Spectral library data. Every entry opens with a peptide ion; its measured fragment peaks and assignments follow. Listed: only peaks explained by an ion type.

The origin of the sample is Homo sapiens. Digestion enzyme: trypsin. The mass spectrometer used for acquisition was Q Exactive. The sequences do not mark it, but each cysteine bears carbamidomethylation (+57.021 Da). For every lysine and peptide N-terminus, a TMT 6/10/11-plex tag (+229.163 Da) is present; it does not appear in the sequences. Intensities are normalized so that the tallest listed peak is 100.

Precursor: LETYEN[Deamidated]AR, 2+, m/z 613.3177
112.087 | 7 <imm R-NH3> / 136.076 | 12 <imm Y> / 157.108 | 2 <y1-H2O> / 158.092 | 17 <y1-NH3> / 159.076 | 3 <N[Deamidated]A-CO internal> / 175.119 | 36 <y1> /
187.071 | 2 <N[Deamidated]A internal> / 228.145 | 2 <y2-H2O> / 229.129 | 12 <y2-NH3> / 230.170 | 65 <intact tag> / 246.156 | 100 <y2> / 315.259 | 11 <a1> /
343.173 | 3 <y3-H2O> / 343.254 | 14 <b1> / 344.157 | 3 <y3-NH3> / 361.183 | 8 <y3> / 444.301 | 5 <a2> / 472.297 | 18 <b2> /
545.349 | 5 <a3> / 555.334 | 4 <b3-H2O> / 573.345 | 16 <b3> / 708.413 | 6 <a4> / 718.396 | 2 <b4-H2O> / 736.406 | 7 <b4> /
837.452 | 3 <a5> / 865.449 | 6 <b5> / 980.477 | 10 <b6>
How sure: 0.99

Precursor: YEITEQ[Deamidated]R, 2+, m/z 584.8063
112.087 | 10 <imm R-NH3> / 136.075 | 21 <imm Y> / 158.092 | 22 <y1-NH3> / 175.119 | 84 <y1> / 230.170 | 100 <intact tag> / 287.134 | 15 <y2-NH3> /
304.161 | 63 <y2> / 365.238 | 15 <a1> / 393.232 | 24 <b1> / 494.279 | 19 <a2> / 522.275 | 82 <b2> / 607.364 | 13 <a3> /
635.358 | 33 <b3> / 647.334 | 17 <y5> / 718.394 | 14 <b4-H2O> / 736.404 | 21 <b4> / 776.376 | 9 <y6> / 865.448 | 17 <b5>
How sure: 0.99

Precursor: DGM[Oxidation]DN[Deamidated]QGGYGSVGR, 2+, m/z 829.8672
112.087 | 7 <imm R-NH3> / 136.076 | 25 <imm Y> / 158.092 | 13 <y1-NH3> / 175.119 | 33 <y1> / 215.113 | 9 <y2-NH3> / 230.170 | 73 <intact tag> /
232.140 | 7 <y2> / 317.202 | 21 <a1> / 331.209 | 6 <y3> / 345.196 | 40 <b1> / 402.218 | 20 <b2> / 475.262 | 10 <y5> /
485.257 | 7 <b3-CH4SO> / 600.281 | 54 <b4-CH4SO> / 695.346 | 9 <y7> / 715.308 | 63 <b5-CH4SO> / 752.365 | 10 <y8> / 797.867 | 38 <p-CH4SO^2+> /
843.371 | 6 <b6-CH4SO> / 862.416 | 16 <y9-H2O> / 863.398 | 19 <y9-NH3> / 880.425 | 100 <y9> / 957.407 | 9 <b8-CH4SO> / 977.442 | 12 <y10-H2O> /
995.450 | 33 <y10> / 1021.401 | 6 <b8> / 1250.534 | 11 <y13-CH4SO>
How sure: 0.99